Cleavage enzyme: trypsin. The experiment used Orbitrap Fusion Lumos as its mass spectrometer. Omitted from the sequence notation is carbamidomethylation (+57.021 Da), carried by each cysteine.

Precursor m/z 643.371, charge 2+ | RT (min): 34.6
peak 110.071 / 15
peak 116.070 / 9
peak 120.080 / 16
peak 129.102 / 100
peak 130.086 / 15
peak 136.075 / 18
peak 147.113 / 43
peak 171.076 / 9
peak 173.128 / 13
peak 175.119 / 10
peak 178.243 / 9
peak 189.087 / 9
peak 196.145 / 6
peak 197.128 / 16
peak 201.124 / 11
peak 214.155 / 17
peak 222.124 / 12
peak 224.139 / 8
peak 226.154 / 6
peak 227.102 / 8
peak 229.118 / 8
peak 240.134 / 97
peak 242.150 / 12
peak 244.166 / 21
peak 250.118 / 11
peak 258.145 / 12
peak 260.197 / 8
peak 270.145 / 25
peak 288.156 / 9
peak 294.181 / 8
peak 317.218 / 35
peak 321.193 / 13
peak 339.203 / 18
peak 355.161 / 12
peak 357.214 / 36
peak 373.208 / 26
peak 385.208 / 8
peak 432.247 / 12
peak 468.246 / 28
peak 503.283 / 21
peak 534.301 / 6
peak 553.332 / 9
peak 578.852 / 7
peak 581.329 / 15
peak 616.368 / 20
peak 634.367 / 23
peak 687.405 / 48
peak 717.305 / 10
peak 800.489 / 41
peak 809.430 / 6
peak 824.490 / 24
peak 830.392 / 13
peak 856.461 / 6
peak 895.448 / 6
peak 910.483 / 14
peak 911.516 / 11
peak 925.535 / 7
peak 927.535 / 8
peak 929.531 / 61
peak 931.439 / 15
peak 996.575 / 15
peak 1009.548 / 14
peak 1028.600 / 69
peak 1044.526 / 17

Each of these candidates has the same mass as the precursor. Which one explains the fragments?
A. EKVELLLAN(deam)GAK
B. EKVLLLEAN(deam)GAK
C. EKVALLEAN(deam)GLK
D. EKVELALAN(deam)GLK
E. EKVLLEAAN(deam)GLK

D

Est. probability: 0.99
Fragment annotation:
y1-H2O 129.102
b2-H2O 240.134
y10 1028.600
y9 929.531
y7 687.405
y1 147.113
y8 800.489
b3 357.214
y3 317.218
b4-H2O 468.246
precursor-H2O 2+ 634.367
y5 503.283
y6 616.368
b3-H2O 339.203
y1-NH3 130.086
b5-H2O 581.329
b2 258.145
y4 432.247
internal-VE-CO 201.124
y9-H2O 911.516
y2 260.197
internal-VE 229.118
y11 2+ 578.852